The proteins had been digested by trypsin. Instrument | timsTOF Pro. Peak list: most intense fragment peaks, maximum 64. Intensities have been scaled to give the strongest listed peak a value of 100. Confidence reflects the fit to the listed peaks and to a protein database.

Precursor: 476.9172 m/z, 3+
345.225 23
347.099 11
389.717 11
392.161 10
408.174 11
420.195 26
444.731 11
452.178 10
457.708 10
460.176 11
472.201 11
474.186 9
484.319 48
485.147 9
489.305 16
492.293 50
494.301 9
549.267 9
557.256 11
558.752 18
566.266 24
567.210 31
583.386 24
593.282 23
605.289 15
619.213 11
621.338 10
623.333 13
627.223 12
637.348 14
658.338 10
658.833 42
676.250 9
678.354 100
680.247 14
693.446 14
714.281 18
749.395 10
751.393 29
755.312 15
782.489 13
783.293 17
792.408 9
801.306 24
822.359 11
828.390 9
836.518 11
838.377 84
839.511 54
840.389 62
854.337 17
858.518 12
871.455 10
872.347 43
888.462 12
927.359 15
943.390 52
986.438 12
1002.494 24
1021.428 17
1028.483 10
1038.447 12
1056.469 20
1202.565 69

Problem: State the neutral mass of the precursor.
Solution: 1427.730 Da, i.e. (m/z − 1.00728) × 3.

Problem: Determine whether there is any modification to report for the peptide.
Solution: Nope.

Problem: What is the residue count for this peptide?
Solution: The peptide is 13 residues long.

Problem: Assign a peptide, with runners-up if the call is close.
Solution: IIAENHDFSAAIK - very strong, 99%

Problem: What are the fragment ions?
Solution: {"489.305": "y5+", "751.393": "y7+", "888.462": "y8+", "444.731": "y8++", "1002.494": "y9+", "566.266": "y10++", "1202.565": "y11+", "658.338": "y12++", "678.354": "b6+", "593.282": "y11-NH3++"}

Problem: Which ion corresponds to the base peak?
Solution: m/z: 678.354 | Ion: b6+ | Description: the first 6 residues (IIAENH), charge 1+